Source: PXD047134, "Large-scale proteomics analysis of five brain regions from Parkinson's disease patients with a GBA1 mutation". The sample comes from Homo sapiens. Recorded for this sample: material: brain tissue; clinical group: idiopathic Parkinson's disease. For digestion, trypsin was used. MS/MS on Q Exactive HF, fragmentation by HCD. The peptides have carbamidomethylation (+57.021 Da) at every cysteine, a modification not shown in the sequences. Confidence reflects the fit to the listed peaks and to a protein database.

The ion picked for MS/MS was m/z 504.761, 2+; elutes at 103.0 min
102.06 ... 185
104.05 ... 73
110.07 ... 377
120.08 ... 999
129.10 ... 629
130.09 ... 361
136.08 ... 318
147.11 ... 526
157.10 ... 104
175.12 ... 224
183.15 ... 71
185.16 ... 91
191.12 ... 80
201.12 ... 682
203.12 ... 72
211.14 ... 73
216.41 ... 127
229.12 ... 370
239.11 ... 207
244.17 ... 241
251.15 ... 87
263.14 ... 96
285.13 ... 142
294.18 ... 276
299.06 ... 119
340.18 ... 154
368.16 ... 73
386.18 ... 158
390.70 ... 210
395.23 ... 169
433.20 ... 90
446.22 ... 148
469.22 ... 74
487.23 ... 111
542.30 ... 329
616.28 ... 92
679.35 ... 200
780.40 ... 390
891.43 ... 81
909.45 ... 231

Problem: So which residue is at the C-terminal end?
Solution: It is lysine (K).

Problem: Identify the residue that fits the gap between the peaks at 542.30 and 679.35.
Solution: The separation is 137.05, consistent with histidine (H) at residue mass 137.06.

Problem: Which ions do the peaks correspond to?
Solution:
m/z 147.11: y1 +K
m/z 294.18: y2 +F
m/z 395.23: y3 +T
m/z 542.30: y4 +F
m/z 679.35: y5 +H
m/z 340.18: y5++
m/z 780.40: y6 +T
m/z 390.70: y6++
m/z 909.45: y7 +E
m/z 229.12: b2 +VE
m/z 129.10: y1-H2O
m/z 130.09: y1-NH3
m/z 263.14: y4-NH3++
m/z 891.43: y7-H2O
m/z 446.22: y7-H2O++
m/z 201.12: a2
m/z 239.11: internal-TH
m/z 285.13: internal-HF
m/z 368.16: internal-ETH
m/z 386.18: internal-THF
m/z 487.23: internal-THFT
m/z 102.06: immonium E
m/z 110.07: immonium H
m/z 120.08: immonium F

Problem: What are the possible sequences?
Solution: VETHFTFK
Reliability: 99%
Next best: none

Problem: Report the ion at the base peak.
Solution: m/z 120.08 is labelled immonium F, which refers to the immonium ion of phenylalanine.

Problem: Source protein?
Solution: Guanine nucleotide-binding protein G(i) subunit alpha-3 (GNAI3, P08754), residues 185 to 192; number of other genes with the same peptide: 3.